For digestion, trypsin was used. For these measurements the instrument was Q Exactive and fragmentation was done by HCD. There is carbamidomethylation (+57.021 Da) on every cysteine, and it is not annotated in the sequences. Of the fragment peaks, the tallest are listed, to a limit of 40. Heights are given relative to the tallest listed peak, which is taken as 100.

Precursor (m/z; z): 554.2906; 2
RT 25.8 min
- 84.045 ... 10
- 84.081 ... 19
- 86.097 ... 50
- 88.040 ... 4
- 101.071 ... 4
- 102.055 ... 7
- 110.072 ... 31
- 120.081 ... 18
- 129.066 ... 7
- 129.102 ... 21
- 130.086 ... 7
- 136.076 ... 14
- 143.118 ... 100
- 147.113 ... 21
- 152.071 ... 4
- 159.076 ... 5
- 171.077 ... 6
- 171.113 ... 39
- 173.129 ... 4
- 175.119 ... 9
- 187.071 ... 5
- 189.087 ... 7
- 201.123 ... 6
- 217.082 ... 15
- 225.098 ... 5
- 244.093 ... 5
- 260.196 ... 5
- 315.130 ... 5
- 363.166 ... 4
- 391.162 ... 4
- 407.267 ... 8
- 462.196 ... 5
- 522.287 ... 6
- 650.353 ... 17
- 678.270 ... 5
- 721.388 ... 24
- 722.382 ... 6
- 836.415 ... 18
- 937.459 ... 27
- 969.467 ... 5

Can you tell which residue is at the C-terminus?
K, lysine.

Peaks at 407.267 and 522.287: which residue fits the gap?
The spacing comes out at 115.020. That corresponds to aspartate (D), residue mass 115.027.

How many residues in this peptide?
Residue count: 11.

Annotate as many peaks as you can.
84.081,imm. K-NH3
86.097,imm. L/I
88.040,imm. D
101.071,int AG-CO
120.081,imm. F
129.066,int AG
129.102,y1-H2O
130.086,y1-NH3
143.118,a2
147.113,y1
159.076,int DA-CO
171.113,b2
173.129,int VT-CO
187.071,int DA
189.087,int TD-CO
201.123,int VT
217.082,int TD
244.093,int DAG
260.196,y2
315.130,int DAGA
391.162,int GADF
407.267,y3
522.287,y4
650.353,y6
721.388,y7
836.415,y8
937.459,y9

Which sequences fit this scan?
AVTDAGADFIK
Est. probability: 99%